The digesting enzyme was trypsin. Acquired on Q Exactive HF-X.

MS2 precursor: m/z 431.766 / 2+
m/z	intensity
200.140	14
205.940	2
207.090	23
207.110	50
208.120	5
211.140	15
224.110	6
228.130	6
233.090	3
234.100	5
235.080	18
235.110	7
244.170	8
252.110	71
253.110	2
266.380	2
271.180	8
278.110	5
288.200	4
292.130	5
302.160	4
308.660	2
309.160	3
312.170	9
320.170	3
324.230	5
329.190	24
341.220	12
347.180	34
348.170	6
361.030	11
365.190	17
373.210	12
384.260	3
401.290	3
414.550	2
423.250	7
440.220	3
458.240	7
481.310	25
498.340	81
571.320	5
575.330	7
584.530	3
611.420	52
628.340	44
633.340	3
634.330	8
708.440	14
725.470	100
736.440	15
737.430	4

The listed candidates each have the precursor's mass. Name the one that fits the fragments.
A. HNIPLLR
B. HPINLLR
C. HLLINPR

Final answer: A, HNIPLLR. Matches among the b and y ions: 8 for A, 4 for B and 1 for C.

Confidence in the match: 0.99
Identified fragments: 288.200 is y(2) | 401.290 is y(3) | 498.340 is y(4) | 611.420 is y(5) | 725.470 is y(6) | 252.110 is b(2) | 365.190 is b(3) | 575.330 is b(5) | 271.180 is y(2)-NH3 | 384.260 is y(3)-NH3 | 481.310 is y(4)-NH3 | 708.440 is y(6)-NH3 | 234.100 is b(2)-H2O | 235.080 is b(2)-NH3 | 347.180 is b(3)-H2O | 348.170 is b(3)-NH3 | 224.110 is a(2) | 423.250 is p-NH3 2+ | 324.230 is int(IPL)